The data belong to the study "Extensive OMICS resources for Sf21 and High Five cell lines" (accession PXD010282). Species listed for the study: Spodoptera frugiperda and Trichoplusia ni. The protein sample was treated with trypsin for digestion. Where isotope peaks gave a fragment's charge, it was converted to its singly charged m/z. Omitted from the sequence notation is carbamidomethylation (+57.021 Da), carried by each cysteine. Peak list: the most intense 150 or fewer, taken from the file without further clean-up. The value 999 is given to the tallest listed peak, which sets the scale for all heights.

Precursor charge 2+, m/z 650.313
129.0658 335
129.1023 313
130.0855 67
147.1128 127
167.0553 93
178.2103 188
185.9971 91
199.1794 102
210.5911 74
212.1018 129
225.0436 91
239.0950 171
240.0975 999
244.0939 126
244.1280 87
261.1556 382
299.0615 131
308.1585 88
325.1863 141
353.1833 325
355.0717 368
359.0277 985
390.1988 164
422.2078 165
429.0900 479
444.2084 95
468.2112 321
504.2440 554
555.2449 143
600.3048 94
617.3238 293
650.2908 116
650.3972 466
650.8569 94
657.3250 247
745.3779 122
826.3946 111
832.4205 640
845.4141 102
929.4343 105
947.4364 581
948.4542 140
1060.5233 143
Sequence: [-17.0265]-QQLDSQLNENK
Estimated probability: 0.99
Elemental formula: C53H86N16O22
Matched intensity: 56%
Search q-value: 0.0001
Residues whose order the peaks leave open: Q1-Q2
Ions assigned:
129.10 y1-18
130.09 y1-17
147.11 y1
212.10 a2
240.10 b2
244.09 internal-NE
244.13 y2-17
261.16 y2
325.19 a3
353.18 b3
390.20 y3
444.21 internal-QLDS
468.21 b4
504.24 y4
555.24 b5
600.30 y5-17
617.32 y5
745.38 y6
832.42 y7
929.43 y8-18
947.44 y8
1060.52 y9